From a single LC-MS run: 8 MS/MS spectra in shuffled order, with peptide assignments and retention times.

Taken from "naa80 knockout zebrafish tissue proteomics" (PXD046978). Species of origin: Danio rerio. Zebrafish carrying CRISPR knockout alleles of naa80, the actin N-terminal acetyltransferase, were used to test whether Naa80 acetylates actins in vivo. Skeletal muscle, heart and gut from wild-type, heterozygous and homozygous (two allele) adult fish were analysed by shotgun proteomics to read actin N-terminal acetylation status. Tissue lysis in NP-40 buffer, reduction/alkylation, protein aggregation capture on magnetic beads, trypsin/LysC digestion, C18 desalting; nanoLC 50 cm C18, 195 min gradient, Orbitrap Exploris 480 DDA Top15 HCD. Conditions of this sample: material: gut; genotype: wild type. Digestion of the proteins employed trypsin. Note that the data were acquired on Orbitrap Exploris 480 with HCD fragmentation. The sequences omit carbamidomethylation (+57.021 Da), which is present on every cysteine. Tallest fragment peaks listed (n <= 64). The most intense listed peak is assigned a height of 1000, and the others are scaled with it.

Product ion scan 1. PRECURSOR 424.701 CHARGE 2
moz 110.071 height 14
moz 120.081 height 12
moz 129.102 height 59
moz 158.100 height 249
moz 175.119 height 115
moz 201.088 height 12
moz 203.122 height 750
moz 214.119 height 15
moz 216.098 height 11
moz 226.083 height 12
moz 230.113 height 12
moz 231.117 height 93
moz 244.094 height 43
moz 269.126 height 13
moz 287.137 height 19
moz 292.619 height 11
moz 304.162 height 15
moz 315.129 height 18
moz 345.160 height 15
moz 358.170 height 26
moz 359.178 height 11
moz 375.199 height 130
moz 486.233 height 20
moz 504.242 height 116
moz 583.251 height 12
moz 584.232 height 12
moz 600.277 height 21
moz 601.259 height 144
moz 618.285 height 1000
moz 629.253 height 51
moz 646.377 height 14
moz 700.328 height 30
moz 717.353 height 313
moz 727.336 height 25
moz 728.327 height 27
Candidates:
* MVNEAER, firm, 99%
Peak annotations:
- 175.119: y1
- 201.088: internal-EA
- 203.122: a2
- 214.119: internal-VN
- 216.098: internal-NE-CO
- 226.083: internal-NE-H2O
- 231.117: b2
- 244.094: internal-NE
- 287.137: y2-NH3
- 304.162: y2
- 315.129: internal-NEA
- 345.160: b3
- 358.170: y3-NH3
- 359.178: y6 2+
- 375.199: y3
- 486.233: y4-H2O
- 504.242: y4
- 600.277: y5-H2O
- 601.259: y5-NH3
- 618.285: y5
- 700.328: y6-NH3
- 717.353: y6
RT: 22.3 min

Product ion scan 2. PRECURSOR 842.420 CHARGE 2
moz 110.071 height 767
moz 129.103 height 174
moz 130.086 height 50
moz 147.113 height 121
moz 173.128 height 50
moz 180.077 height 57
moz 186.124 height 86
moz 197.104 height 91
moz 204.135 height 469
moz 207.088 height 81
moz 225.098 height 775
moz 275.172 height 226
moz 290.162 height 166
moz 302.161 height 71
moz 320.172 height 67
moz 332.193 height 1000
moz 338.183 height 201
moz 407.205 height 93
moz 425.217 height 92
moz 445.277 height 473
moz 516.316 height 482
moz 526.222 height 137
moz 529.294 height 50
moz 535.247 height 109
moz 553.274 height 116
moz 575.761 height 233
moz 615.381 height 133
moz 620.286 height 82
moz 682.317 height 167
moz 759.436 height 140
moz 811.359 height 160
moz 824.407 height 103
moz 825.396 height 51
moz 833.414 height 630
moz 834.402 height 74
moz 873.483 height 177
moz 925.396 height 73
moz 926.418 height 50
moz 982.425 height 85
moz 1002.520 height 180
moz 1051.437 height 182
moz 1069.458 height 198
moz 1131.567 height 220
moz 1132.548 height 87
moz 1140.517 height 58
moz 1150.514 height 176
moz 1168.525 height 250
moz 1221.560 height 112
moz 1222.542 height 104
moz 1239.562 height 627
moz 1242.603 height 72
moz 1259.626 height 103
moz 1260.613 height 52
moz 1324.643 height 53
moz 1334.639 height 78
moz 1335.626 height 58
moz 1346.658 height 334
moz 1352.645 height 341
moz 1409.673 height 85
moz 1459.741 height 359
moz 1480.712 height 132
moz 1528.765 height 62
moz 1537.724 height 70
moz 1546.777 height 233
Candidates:
* HSLSQEENGSVAIGAGK, firm, 99%
Peak annotations:
- 110.071: imm H
- 129.103: y1-H2O
- 130.086: y1-NH3
- 147.113: y1
- 186.124: y2-H2O
- 197.104: a2
- 204.135: y2
- 207.088: b2-H2O
- 225.098: b2
- 275.172: y3
- 320.172: b3-H2O
- 332.193: y4
- 338.183: b3
- 407.205: b4-H2O
- 425.217: b4
- 445.277: y5
- 516.316: y6
- 526.222: b10-H2O 2+
- 553.274: b5
- 575.761: b11-H2O 2+
- 615.381: y7
- 620.286: b12 2+
- 682.317: b6
- 759.436: y9
- 811.359: b7
- 833.414: p-H2O 2+
- 873.483: y10
- 925.396: b8
- 982.425: b9
- 1002.520: y11
- 1051.437: b10-H2O
- 1069.458: b10
- 1131.567: y12
- 1150.514: b11-H2O
- 1168.525: b11
- 1221.560: b12-H2O
- 1222.542: b12-NH3
- 1239.562: b12
- 1242.603: y13-NH3
- 1259.626: y13
- 1334.639: b13-H2O
- 1335.626: b13-NH3
- 1346.658: y14
- 1352.645: b13
- 1409.673: b14
- 1459.741: y15
- 1480.712: b15
- 1528.765: y16-H2O
- 1537.724: b16
- 1546.777: y16
RT: 30.7 min

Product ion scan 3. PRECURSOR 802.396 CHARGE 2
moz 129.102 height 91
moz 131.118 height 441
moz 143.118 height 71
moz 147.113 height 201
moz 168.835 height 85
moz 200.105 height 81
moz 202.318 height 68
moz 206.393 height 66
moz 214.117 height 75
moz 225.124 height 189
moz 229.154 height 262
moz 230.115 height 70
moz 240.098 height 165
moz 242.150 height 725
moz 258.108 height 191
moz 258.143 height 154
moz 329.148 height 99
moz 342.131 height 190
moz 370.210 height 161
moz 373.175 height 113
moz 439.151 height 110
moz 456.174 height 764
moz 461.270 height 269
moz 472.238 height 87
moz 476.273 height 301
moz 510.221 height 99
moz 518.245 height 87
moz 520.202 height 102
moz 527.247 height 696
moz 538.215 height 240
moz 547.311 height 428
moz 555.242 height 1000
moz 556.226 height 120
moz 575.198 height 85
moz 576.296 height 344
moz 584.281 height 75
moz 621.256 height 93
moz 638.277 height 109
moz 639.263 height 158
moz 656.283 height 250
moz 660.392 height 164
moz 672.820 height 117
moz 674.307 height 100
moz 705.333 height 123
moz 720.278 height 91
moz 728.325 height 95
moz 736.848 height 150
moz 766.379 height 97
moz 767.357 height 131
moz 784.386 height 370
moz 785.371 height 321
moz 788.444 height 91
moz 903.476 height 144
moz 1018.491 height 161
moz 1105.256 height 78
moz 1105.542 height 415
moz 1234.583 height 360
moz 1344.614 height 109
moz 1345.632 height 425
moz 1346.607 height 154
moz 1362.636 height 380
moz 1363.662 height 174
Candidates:
* LQQESDDQIASLEK, firm, 99%
Peak annotations:
- 129.102: y1-H2O
- 147.113: y1
- 225.124: b2-NH3
- 242.150: b2
- 258.143: y2-H2O
- 370.210: b3
- 476.273: y4
- 547.311: y5
- 660.392: y6
- 672.820: y12-H2O 2+
- 736.848: y13-H2O 2+
- 788.444: y7
- 903.476: y8
- 1018.491: y9
- 1105.542: y10
- 1234.583: y11
- 1344.614: y12-H2O
- 1345.632: y12-NH3
- 1362.636: y12
RT: 52.4 min

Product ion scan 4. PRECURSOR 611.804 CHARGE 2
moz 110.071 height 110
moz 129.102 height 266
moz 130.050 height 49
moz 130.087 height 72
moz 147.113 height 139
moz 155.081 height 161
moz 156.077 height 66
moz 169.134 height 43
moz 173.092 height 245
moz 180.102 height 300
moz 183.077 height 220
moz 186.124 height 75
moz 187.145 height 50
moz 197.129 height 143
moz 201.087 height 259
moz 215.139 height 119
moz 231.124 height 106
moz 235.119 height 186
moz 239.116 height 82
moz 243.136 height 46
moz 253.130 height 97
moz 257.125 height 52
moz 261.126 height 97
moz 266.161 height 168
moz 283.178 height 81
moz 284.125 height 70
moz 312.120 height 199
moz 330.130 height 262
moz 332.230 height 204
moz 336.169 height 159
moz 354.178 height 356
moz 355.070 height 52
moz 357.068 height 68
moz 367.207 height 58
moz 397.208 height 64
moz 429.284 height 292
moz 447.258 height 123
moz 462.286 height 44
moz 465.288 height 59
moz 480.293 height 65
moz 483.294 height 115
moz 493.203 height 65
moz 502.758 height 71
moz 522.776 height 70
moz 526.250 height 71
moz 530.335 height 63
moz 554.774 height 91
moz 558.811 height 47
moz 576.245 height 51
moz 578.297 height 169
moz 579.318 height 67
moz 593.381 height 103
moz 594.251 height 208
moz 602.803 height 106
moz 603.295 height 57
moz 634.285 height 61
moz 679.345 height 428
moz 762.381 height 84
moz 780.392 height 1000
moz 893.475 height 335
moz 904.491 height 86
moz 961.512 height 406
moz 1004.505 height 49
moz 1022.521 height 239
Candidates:
* EAEITTMDGKK, firm, 99%
Peak annotations:
- 129.102: y1-H2O
- 130.087: y1-NH3
- 147.113: y1
- 173.092: a2
- 183.077: b2-H2O
- 186.124: internal-GK
- 187.145: internal-IT-CO
- 197.129: internal-IT-H2O
- 201.087: b2
- 215.139: internal-IT
- 243.136: internal-EI
- 312.120: b3-H2O
- 330.130: b3
- 332.230: y3
- 447.258: y4
- 502.758: y9-H2O 2+
- 526.250: b5-H2O
- 578.297: y5
- 602.803: p-H2O 2+
- 603.295: p-NH3 2+
- 679.345: y6
- 762.381: y7-H2O
- 780.392: y7
- 893.475: y8
- 1004.505: y9-H2O
- 1022.521: y9
RT: 25.3 min

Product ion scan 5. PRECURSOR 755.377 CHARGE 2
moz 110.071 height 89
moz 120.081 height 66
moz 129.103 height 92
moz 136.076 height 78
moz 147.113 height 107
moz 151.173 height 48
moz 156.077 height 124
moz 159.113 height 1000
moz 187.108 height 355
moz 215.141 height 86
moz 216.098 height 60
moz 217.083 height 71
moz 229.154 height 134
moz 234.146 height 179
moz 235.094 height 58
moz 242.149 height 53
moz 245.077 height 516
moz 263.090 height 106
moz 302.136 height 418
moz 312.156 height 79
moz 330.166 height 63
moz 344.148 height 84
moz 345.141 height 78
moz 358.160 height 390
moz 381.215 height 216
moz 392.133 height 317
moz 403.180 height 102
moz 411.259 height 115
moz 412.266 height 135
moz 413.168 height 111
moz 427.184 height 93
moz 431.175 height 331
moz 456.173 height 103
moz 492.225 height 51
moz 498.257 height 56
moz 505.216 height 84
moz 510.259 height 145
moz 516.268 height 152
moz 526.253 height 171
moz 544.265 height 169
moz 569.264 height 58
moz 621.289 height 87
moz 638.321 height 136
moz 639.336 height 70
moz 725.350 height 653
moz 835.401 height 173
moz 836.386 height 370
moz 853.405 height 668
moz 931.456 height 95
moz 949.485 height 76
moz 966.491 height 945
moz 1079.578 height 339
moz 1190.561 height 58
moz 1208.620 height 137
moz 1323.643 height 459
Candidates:
* SVDELLQSQEFSK, firm, 99%
Peak annotations:
- 120.081: imm F
- 129.103: y1-H2O
- 147.113: y1
- 159.113: a2
- 187.108: b2
- 216.098: internal-QS
- 217.083: internal-DE-CO
- 234.146: y2
- 242.149: internal-LQ
- 245.077: internal-DE
- 302.136: b3
- 344.148: internal-VDE
- 345.141: internal-SQE
- 358.160: internal-DEL
- 381.215: y3
- 413.168: b4-H2O
- 431.175: b4
- 510.259: y4
- 516.268: a5
- 526.253: b5-H2O
- 544.265: b5
- 621.289: y5-NH3
- 638.321: y5
- 639.336: b6-H2O
- 725.350: y6
- 835.401: y7-H2O
- 836.386: y7-NH3
- 853.405: y7
- 966.491: y8
- 1079.578: y9
- 1208.620: y10
- 1323.643: y11
RT: 86.1 min

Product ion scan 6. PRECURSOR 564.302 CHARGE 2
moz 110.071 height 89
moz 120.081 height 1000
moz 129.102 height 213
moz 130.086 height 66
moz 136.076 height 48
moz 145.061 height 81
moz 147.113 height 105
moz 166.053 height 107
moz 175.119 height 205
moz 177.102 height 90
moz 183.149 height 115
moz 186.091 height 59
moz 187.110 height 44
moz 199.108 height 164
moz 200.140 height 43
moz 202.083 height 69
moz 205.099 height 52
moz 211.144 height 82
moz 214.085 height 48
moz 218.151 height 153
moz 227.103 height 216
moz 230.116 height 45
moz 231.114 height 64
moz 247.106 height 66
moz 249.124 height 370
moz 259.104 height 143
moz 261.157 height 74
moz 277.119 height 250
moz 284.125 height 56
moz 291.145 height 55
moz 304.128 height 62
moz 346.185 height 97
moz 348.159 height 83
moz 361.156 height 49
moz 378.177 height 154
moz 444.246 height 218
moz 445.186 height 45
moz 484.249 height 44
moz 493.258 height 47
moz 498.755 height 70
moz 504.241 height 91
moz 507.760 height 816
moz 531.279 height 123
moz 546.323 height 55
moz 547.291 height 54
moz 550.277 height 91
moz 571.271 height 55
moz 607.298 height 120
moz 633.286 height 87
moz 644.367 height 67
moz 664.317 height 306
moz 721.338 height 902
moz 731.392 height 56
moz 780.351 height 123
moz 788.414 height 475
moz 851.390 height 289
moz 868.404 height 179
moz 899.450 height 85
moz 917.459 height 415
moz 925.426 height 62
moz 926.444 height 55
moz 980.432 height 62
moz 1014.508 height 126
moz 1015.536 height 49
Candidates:
* LPEGSLSPEAK, firm, 99%
Peak annotations:
- 129.102: y1-H2O
- 130.086: y1-NH3
- 147.113: y1
- 183.149: a2
- 200.140: y2-H2O
- 211.144: b2
- 218.151: y2
- 284.125: internal-PEG
- 444.246: y4
- 498.755: y10-H2O 2+
- 507.760: y10 2+
- 531.279: y5
- 571.271: internal-PEGSLS
- 644.367: y6
- 731.392: y7
- 788.414: y8
- 899.450: y9-H2O
- 917.459: y9
- 1014.508: y10
RT: 38.1 min

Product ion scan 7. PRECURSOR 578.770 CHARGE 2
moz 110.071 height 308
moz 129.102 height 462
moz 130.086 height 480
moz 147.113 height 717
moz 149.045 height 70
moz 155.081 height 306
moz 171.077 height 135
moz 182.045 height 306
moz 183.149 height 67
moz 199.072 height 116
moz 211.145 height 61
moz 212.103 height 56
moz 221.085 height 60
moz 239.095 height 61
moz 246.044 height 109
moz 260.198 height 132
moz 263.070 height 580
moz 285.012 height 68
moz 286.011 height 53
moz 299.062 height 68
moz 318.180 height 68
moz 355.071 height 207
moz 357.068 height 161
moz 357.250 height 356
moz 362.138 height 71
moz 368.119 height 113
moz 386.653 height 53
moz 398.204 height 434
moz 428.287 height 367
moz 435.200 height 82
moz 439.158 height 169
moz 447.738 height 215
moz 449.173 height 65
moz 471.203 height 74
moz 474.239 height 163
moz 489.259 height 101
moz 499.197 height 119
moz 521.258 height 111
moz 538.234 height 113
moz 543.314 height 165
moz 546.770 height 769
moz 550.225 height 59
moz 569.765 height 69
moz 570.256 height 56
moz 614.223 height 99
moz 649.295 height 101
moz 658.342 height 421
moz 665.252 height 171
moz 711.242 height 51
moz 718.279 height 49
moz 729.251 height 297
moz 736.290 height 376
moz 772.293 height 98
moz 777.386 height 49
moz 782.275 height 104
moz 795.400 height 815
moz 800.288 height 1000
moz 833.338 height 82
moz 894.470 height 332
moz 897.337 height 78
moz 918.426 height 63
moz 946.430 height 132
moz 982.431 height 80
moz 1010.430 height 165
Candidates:
* DM[+15.9949]VHDDAPLK, firm, 99%
Peak annotations:
- 110.071: imm H
- 129.102: y1-H2O
- 130.086: y1-NH3
- 147.113: y1
- 183.149: internal-PL-CO
- 199.072: b2-CH4SO
- 211.145: internal-PL
- 260.198: y2
- 263.070: b2
- 357.250: y3
- 362.138: b3
- 368.119: internal-HDD
- 398.204: y7 2+
- 428.287: y4
- 435.200: b4-CH4SO
- 439.158: internal-HDDA
- 447.738: y8 2+
- 449.173: b8 2+
- 471.203: a4
- 489.259: y9-CH4SO 2+
- 499.197: b4
- 521.258: y9 2+
- 543.314: y5
- 546.770: p-CH4SO 2+
- 550.225: b5-CH4SO
- 569.765: p-H2O 2+
- 570.256: p-NH3 2+
- 614.223: b5
- 658.342: y6
- 665.252: b6-CH4SO
- 711.242: b6-H2O
- 729.251: b6
- 736.290: b7-CH4SO
- 772.293: a7
- 777.386: y7-H2O
- 782.275: b7-H2O
- 795.400: y7
- 800.288: b7
- 833.338: b8-CH4SO
- 894.470: y8
- 897.337: b8
- 946.430: b9-CH4SO
- 982.431: a9
- 1010.430: b9
RT: 26.0 min

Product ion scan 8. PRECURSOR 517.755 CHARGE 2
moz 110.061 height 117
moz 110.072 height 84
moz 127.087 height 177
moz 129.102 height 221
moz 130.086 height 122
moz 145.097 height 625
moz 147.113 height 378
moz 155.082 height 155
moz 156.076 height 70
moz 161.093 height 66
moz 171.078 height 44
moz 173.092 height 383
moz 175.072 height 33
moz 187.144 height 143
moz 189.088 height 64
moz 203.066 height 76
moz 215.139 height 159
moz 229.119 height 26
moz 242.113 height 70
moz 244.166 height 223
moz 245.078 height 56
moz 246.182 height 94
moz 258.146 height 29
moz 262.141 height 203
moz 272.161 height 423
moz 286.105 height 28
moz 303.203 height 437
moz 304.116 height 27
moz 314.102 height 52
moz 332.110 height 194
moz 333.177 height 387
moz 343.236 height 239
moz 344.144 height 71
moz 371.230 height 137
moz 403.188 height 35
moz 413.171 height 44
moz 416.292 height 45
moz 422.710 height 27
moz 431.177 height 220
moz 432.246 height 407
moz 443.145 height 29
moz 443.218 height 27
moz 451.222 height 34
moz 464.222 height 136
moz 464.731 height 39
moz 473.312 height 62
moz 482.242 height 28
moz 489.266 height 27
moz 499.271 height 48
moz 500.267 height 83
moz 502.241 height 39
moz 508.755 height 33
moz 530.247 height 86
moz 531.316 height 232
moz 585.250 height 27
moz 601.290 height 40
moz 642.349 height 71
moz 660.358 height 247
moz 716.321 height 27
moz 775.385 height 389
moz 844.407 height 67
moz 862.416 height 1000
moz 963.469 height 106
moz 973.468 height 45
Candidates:
* ATSDEVVADK, firm, 99%
Peak annotations:
- 129.102: y1-H2O
- 130.086: y1-NH3
- 145.097: a2
- 147.113: y1
- 155.082: b2-H2O
- 161.093: internal-TS-CO
- 171.078: internal-TS-H2O
- 173.092: b2
- 175.072: internal-SD-CO
- 189.088: internal-TS
- 203.066: internal-SD
- 229.119: internal-EV
- 242.113: b3-H2O
- 245.078: internal-DE
- 262.141: y2
- 286.105: internal-TSD-H2O
- 304.116: internal-TSD
- 332.110: internal-SDE
- 333.177: y3
- 344.144: internal-DEV
- 422.710: y8-H2O 2+
- 431.177: internal-SDEV
- 432.246: y4
- 531.316: y5
- 585.250: b6-H2O
- 642.349: y6-H2O
- 660.358: y6
- 775.385: y7
- 844.407: y8-H2O
- 862.416: y8
- 963.469: y9
RT: 23.9 min